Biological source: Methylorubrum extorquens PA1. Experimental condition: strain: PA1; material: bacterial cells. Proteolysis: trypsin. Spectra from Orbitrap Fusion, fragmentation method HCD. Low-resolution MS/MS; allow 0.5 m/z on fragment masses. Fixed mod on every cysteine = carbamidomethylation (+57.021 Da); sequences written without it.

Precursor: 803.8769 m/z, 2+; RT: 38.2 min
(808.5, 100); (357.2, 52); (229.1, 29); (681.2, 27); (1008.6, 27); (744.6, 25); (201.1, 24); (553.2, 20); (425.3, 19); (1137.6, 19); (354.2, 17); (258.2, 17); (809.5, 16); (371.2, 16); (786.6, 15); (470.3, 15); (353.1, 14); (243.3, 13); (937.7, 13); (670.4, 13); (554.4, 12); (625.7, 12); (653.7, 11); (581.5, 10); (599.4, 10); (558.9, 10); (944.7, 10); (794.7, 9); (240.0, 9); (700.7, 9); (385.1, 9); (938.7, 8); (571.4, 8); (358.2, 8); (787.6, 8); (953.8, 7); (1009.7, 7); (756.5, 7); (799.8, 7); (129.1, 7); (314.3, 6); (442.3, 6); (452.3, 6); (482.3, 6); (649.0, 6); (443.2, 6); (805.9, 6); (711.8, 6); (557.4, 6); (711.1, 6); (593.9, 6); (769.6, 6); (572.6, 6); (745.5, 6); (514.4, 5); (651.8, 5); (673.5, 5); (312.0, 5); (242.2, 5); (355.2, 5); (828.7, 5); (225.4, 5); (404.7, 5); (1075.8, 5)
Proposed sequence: VEQLEAEPSAMM[+15.9949]QK (0.60); else VEQLEAEPSAM[+15.9949]MQK (0.40)
The fragments leave the site open.
Organism: Methylorubrum extorquens; Precursor neutral mass: 1605.739 Da
Peak identities for the leading candidate: 129.1 = y1-H2O | 201.1 = a2 | 229.1 = b2 | 258.2 = y2-NH3 | 357.2 = b3 | 358.2 = b3 iso1 | 404.7 = y7^2+ | 442.3 = a4 | 452.3 = b4-H2O | 470.3 = b4 | 553.2 = y4 | 571.4 = a5 | 581.5 = b5-H2O | 599.4 = b5 | 670.4 = b6 | 808.5 = y7 | 809.5 = y7 iso1 | 937.7 = y8 | 938.7 = y8 iso1 | 1008.6 = y9 | 1009.7 = y9 iso1 | 1137.6 = y10